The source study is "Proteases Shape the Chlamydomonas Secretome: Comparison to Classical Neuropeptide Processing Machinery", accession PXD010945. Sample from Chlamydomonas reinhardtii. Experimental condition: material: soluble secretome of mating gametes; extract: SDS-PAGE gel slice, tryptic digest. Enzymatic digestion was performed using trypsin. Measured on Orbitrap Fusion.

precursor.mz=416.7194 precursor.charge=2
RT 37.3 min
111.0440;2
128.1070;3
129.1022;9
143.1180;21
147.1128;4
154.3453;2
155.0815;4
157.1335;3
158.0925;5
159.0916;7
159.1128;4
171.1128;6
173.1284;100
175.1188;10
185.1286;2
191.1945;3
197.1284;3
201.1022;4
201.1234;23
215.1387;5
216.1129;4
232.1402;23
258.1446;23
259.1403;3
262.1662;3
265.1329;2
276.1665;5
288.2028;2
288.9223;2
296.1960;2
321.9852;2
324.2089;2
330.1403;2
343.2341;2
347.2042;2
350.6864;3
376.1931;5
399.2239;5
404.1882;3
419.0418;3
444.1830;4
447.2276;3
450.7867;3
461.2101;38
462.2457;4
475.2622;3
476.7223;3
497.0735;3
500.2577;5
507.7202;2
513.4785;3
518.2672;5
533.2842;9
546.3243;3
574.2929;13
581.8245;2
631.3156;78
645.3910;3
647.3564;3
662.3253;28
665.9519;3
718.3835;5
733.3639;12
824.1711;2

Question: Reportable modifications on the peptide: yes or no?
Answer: None.

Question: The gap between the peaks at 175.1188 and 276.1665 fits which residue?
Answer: The difference is 101.0477, which corresponds to threonine (T), residue mass 101.0477.

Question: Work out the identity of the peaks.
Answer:
y1	175.12
y2	276.17
y3	462.25
y4	533.28
y5	662.33
y6	733.36
b2	171.11
y1-17	158.09
y2-17	259.14
a2	143.12
immonium W	159.09

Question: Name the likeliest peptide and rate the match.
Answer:
- VAEAWTR: 98%

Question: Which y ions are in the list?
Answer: y1, y2, y3, y4, y5 and y6.

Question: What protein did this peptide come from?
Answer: Glycerol-3-phosphate dehydrogenase [NAD(+)] (A0A0B5KYA7), residues 579 to 585 (other genes whose proteins hold it: 2).